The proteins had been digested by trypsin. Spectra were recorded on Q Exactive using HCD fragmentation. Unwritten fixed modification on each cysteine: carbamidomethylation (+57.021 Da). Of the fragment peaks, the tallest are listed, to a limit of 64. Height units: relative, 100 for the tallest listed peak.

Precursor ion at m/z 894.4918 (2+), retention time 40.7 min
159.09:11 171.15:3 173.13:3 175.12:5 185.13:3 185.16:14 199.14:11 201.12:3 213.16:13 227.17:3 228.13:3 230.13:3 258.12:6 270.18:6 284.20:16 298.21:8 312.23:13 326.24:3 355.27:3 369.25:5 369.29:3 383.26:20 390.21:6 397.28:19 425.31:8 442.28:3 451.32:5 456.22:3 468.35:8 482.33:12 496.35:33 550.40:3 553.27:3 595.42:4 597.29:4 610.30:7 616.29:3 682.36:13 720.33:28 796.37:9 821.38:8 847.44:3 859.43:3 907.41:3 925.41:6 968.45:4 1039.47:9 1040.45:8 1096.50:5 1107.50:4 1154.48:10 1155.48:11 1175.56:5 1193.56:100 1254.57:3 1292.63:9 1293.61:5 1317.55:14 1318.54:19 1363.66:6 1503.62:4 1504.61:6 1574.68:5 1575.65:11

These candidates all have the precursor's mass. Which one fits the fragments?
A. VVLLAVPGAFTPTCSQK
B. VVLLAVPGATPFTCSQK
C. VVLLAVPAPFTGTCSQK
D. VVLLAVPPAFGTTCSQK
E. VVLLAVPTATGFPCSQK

Final answer: A, VVLLAVPGAFTPTCSQK.

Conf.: 99%
Peak assignments:
* 720.33 = y_6
* 821.38 = y_7
* 968.45 = y_8
* 1096.50 = y_10
* 1193.56 = y_11
* 597.29 = y_11(2+)
* 1292.63 = y_12
* 1363.66 = y_13
* 199.14 = b_2
* 312.23 = b_3
* 425.31 = b_4
* 496.35 = b_5
* 595.42 = b_6
* 1175.56 = y_11-18
* 171.15 = a_2
* 468.35 = a_5
* 185.13 = int(LA)
* 227.17 = int(LL)
* 298.21 = int(LLA)
* 326.24 = int(VLL)
* 397.28 = int(VLLA)
Probable second peptide in the scan: VIAWYDNEWGYSQR/2 at m/z 893.91, with y_1 175.12, b_2 213.16, b_3 284.20, y_3 390.21, y_4 553.27, y_5 610.30, y_6 796.37, y_7 925.41, y_9 1154.48, y_10 1317.55, y_11 1503.62